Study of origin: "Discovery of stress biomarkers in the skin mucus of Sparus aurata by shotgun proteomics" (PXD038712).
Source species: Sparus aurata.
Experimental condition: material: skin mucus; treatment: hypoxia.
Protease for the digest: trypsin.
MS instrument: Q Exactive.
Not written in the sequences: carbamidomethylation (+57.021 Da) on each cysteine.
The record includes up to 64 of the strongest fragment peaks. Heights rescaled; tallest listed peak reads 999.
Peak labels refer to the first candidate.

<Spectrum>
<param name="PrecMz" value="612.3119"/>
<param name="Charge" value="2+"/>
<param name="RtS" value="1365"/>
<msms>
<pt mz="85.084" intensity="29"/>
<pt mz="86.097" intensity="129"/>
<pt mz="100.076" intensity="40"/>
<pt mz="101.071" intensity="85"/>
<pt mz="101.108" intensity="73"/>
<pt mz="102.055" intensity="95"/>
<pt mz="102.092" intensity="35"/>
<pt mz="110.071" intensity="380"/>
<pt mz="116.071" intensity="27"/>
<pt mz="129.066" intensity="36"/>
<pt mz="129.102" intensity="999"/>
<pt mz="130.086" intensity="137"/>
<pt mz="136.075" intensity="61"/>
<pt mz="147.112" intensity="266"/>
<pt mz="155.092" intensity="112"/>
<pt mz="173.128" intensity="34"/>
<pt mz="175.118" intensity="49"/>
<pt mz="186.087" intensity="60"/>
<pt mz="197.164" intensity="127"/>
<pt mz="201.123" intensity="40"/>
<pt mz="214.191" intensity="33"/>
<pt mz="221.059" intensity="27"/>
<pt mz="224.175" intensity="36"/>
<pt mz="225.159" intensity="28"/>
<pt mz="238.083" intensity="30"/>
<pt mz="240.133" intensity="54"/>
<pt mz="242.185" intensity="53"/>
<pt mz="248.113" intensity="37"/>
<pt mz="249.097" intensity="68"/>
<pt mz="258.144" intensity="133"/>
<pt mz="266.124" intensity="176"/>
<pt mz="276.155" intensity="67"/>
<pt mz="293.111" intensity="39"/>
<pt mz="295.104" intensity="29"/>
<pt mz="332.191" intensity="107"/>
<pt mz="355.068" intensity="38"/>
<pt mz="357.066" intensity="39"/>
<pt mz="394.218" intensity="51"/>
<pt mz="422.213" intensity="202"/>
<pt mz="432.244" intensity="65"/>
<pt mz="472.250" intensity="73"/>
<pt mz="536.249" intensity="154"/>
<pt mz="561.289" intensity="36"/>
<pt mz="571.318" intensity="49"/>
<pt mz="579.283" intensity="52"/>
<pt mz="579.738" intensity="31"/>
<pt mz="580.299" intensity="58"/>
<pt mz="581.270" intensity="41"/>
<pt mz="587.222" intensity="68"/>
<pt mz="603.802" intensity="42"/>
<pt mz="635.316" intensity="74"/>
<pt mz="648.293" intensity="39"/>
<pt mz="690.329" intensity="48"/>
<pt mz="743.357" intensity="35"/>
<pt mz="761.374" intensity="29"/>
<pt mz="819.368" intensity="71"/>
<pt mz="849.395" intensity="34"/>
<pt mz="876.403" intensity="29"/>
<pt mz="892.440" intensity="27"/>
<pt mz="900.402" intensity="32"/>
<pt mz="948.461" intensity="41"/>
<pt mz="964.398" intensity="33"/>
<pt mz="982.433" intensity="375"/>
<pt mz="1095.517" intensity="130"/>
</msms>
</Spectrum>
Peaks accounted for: 147.112 -> y1 +K; 276.155 -> y2 +E; 432.244 -> y4 +GV; 561.289 -> y5 +E; 690.329 -> y6 +E; 819.368 -> y7 +E; 982.433 -> y8 +Y; 1095.517 -> y9 +I; 242.185 -> b2 +KI; 849.395 -> b7; 948.461 -> b8 +V; 129.102 -> y1-H2O; 130.086 -> y1-NH3; 258.144 -> y2-H2O; 224.175 -> b2-H2O; 225.159 -> b2-NH3; 101.108 -> a1; 214.191 -> a2; 603.802 -> parent-NH3²⁺; 86.097 -> immonium L/I; 102.055 -> immonium E; 136.075 -> immonium Y
Match: KIYEEEGVEK (0.99)
Precursor error: +0.9 ppm
Bond coverage: 9 of 9
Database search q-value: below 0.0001
Species: Sparus aurata
Precursor neutral mass: 1222.609 Da
Order not fixed by the main ion series: none